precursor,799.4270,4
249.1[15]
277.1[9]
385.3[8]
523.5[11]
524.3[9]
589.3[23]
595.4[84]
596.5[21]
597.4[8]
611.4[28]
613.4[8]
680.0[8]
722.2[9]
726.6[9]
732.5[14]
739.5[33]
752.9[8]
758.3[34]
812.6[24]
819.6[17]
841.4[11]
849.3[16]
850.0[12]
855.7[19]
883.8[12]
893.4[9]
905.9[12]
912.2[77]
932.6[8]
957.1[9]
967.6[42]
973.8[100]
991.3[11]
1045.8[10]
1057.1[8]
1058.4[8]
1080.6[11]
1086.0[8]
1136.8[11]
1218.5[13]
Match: YLGQGLQYGSFTDLRHPTDLLSHPLPLR
Reliability: almost certain, 99%
Also possible: none close
Modifications: none | Bonds covered: 15 of 27 | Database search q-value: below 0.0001 | Measured neutral mass: 3193.679 Da
Peak labels: y26+++ 973.8 | y5 595.4 | y24+++ 912.2 | b17++ 967.6 | y20+++ 758.3 | y19+++ 739.5 | y21+++ 812.6 | y15+++ 589.3 | y5 isotope 596.5 | y7 819.6 | a2 249.1 | y6 732.5 | y21++ 1218.5 | y9++ 523.5 | b15-H2O++ 841.4 | y17++ 991.3 | y20++ 1136.8 | y9 1045.8 | b2 277.1 | b16+++ 613.4 | y3 385.3 | y8 932.6 | y12++ 680.0

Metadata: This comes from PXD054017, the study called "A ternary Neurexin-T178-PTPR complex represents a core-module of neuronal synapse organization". The study's record names Mus musculus and Rattus norvegicus. Experimental condition: material: brain membrane fraction; treatment: affinity purification with anti-NRX1A; method: Orbitrap Elite, CID top10. The protease used was trypsin. Fragments were measured at unit resolution, so match them within 0.5 m/z.